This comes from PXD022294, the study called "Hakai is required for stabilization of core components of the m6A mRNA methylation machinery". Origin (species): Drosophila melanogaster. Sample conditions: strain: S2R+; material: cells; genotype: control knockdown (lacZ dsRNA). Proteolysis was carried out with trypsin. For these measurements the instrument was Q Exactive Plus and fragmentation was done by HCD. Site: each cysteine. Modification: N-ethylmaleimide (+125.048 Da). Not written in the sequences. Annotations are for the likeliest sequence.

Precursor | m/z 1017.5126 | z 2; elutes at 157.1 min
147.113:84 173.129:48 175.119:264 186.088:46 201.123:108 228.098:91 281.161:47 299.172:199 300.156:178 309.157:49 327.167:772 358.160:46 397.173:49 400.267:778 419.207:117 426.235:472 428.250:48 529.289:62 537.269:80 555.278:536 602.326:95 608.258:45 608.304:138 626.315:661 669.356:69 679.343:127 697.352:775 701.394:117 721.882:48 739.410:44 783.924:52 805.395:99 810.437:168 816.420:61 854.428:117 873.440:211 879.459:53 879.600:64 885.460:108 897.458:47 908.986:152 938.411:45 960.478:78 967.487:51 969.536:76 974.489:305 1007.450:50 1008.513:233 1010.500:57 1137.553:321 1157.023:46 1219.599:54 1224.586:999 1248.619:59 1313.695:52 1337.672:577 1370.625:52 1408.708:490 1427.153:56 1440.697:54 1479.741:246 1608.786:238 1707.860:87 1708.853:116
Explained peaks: 173.129 is IS-CO internal, 175.119 is y1, 201.123 is IS internal, 228.098 is b3, 299.172 is a4, 300.156 is VEA internal, 309.157 is b4-H2O, 327.167 is b4, 400.267 is y3, 426.235 is b5, 537.269 is b6-H2O, 555.278 is b6, 602.326 is y5, 608.304 is b7-H2O, 626.315 is b7, 669.356 is a8, 679.343 is b8-H2O, 697.352 is b8, 701.394 is y6, 810.437 is b9, 816.420 is y7, 854.428 is y16(2+), 873.440 is y8, 879.459 is b10-H2O, 974.489 is y9, 1008.513 is precursor-H2O(2+), 1137.553 is y10, 1224.586 is y11, 1337.672 is y12, 1408.708 is y13, 1479.741 is y14, 1608.786 is y15, 1707.860 is y16, 1708.853 is y16 isotope
Peptide call: [Acetyl]-AGGVVEAAISYTGDVSDPKR
ID confidence: 80%
Runners-up: nothing close
Neutral mass: 2033.011 Da